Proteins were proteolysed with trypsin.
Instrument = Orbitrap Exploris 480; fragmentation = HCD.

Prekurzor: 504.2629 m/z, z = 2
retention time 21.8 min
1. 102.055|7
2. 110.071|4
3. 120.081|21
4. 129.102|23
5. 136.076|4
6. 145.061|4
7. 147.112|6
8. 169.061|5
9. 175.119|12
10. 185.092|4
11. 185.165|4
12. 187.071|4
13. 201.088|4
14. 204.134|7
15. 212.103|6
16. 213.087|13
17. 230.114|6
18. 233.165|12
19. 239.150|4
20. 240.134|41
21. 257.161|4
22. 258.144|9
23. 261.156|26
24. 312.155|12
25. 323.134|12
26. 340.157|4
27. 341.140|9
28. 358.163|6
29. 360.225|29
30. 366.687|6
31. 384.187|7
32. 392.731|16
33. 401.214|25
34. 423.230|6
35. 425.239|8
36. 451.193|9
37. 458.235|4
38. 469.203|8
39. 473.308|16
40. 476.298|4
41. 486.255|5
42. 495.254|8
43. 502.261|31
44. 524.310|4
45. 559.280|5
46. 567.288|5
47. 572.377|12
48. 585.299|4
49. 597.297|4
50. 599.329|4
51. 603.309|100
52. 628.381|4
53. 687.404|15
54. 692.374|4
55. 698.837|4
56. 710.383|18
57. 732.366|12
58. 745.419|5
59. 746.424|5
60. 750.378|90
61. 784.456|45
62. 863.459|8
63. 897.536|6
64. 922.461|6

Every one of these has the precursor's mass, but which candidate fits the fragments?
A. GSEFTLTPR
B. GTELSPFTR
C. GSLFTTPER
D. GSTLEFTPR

The answer is C. Matched ions (b and y): 3 for A, 4 for B, 8 for C and 3 for D.

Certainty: 0.99
Identified fragments:
102.06 → imm E
120.08 → imm F
145.06 → b2
175.12 → y1
240.13 → b3-18
258.14 → b3
366.69 → y6-18^2
384.19 → y3-17
401.21 → y3
423.23 → y7-18^2
495.25 → p-18^2
502.26 → y4
585.30 → y5-18
603.31 → y5
732.37 → y6-18
750.38 → y6
863.46 → y7
Likely co-fragmented peptide: EGATQKIPDVIVGGK [z=3] - y1 147.11, b2 187.07, y2 204.13, y3 261.16, y4 360.23, y5 473.31, y6 572.38, y7 687.40, y8 784.46, y9 897.54